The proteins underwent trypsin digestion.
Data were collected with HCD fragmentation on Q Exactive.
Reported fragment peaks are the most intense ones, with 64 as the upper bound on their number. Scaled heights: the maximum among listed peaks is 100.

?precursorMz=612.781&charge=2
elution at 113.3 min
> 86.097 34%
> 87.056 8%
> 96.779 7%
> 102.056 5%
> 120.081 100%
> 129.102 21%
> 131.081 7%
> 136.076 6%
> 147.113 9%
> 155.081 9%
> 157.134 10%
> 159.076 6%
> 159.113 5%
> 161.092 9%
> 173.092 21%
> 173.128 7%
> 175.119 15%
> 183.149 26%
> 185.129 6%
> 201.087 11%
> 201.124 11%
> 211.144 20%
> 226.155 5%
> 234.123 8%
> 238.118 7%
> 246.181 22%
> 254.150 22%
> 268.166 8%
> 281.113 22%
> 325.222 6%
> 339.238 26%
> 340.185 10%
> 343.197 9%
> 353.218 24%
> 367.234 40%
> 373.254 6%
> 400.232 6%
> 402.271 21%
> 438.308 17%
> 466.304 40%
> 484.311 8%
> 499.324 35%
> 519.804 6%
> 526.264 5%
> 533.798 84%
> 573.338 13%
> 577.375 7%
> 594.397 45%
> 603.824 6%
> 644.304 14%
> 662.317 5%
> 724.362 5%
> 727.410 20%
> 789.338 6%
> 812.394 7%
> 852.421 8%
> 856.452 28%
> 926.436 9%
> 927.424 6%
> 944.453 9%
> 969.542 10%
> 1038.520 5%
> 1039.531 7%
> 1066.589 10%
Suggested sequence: EAAFKDPANFD (85%); alternatively something unlisted (15%)
Molecular formula: C55H77N13O19
Monoisotopic mass: 1223.5459 Da
Bonds covered: 3 of 10
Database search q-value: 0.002
Measured neutral mass: 1223.547 Da
Order not shown by the fragments: E1-A2, A3-D6, P7-N9, F10-D11
Ions assigned:
120.08,immonium F
281.11,y2
173.09,a2
644.30,b6-H2O
201.09,b2
926.44,b9-H2O
944.45,b9
87.06,immonium N
812.39,b8-H2O
927.42,b9-NH3
789.34,y7-NH3
662.32,b6
102.06,a1